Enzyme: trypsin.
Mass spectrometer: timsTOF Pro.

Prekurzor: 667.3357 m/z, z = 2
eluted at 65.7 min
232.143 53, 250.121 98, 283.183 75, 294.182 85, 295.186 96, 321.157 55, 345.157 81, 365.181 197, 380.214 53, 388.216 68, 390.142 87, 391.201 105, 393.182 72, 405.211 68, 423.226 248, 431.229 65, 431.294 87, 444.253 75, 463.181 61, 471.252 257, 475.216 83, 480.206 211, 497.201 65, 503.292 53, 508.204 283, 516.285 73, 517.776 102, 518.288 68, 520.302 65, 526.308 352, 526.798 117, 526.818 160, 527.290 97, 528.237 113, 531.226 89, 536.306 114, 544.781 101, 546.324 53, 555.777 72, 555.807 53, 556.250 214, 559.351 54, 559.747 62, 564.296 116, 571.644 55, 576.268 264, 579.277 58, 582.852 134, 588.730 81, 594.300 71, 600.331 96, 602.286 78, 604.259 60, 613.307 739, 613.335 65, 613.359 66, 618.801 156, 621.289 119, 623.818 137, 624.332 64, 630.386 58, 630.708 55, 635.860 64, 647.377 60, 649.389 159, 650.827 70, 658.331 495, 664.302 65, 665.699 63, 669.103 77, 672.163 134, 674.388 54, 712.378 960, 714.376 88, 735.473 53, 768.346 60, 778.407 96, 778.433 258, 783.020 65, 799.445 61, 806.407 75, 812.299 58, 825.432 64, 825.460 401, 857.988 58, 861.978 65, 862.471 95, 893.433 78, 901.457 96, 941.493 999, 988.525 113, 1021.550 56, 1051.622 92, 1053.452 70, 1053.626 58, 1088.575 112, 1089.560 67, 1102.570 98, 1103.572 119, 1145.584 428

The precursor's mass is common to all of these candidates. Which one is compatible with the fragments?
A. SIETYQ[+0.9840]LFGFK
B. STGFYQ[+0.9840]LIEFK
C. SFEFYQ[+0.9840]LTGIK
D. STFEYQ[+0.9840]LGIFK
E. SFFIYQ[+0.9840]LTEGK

STGFYQ[+0.9840]LIEFK, choice B. The number of matched b and y ions is 2 for A, 13 for B, 1 for C, 3 for D and 2 for E.

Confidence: near certain
Fragment assignments: y2 (294.18), y3 (423.23), y4 (536.31), y5 (649.39), y6 (778.43), y7 (941.49), y7 2+ (471.25), y8 (1088.58), y8 2+ (544.78), y9 (1145.58), y10 2+ (623.82), b4 (393.18), b5 (556.25), y3-H2O (405.21), y4-H2O (518.29), y9-H2O 2+ (564.30), b8-H2O (893.43), a4 (365.18), prec-H2O 2+ (658.33), internal-GFYQ[+0.9840] (497.20)